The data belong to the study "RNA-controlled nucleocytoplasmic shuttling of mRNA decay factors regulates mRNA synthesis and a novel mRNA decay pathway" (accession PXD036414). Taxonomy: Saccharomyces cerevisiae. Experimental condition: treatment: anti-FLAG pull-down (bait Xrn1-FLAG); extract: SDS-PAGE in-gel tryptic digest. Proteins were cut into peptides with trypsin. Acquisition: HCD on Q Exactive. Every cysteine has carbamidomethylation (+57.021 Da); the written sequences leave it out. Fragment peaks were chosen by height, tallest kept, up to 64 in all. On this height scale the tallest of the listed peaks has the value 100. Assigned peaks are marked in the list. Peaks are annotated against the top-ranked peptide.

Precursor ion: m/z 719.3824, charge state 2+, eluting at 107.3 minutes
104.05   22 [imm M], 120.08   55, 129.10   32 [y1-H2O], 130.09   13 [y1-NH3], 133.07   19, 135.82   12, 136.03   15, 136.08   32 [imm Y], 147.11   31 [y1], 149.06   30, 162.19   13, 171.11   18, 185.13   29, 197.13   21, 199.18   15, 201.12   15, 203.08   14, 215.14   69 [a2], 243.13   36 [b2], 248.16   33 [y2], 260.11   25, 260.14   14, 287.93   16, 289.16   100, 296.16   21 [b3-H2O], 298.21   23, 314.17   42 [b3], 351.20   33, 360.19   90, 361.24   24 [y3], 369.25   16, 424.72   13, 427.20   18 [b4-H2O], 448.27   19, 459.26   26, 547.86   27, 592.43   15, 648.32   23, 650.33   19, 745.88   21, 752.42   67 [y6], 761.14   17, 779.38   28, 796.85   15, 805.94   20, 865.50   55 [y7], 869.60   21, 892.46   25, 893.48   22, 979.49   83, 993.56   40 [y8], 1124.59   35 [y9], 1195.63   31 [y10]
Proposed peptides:
* ELAMQIYEVLTK - high, 90%
PTMs: none; Elemental formula: C65H108N14O20S; Theoretical neutral mass: 1436.7585 Da; Bond coverage: 8 of 11; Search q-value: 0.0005; Protein: ATP-dependent RNA helicase HCA4 (HCA4, P20448); Order not fixed by the main ion series: E1-L2, Y7-V9